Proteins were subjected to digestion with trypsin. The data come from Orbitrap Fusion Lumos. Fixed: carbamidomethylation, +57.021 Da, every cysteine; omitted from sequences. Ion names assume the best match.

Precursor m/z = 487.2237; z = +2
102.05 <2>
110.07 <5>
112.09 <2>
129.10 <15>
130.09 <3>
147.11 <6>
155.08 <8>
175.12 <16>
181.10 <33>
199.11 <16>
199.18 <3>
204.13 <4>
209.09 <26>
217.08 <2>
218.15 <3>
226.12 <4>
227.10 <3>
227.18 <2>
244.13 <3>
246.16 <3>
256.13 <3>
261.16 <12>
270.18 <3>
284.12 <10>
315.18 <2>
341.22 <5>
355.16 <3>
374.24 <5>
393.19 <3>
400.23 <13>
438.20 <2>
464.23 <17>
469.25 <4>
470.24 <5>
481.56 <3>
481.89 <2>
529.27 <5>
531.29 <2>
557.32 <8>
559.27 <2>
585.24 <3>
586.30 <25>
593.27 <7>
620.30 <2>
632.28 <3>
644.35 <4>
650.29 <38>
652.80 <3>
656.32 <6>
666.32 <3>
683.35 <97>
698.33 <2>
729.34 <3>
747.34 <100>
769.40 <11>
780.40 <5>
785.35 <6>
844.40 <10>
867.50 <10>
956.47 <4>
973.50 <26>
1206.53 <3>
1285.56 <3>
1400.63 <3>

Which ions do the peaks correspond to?
175.12 (y1) | 246.16 (y2) | 393.19 (y3) | 464.23 (y4) | 593.27 (y5) | 650.29 (y6) | 747.34 (y7) | 844.40 (y8) | 227.10 (b2) | 400.23 (y4-CH4SO) | 529.27 (y5-CH4SO) | 586.30 (y6-CH4SO) | 632.28 (y6-H2O) | 683.35 (y7-CH4SO) | 729.34 (y7-H2O) | 780.40 (y8-CH4SO) | 209.09 (b2-H2O) | 102.05 (a1) | 199.11 (a2) | 284.12 (int PGE) | 355.16 (int PGEA) | 112.09 (R-NH3 immonium)

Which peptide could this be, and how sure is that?
EPPGEAM(ox)AR
Posterior probability: 0.99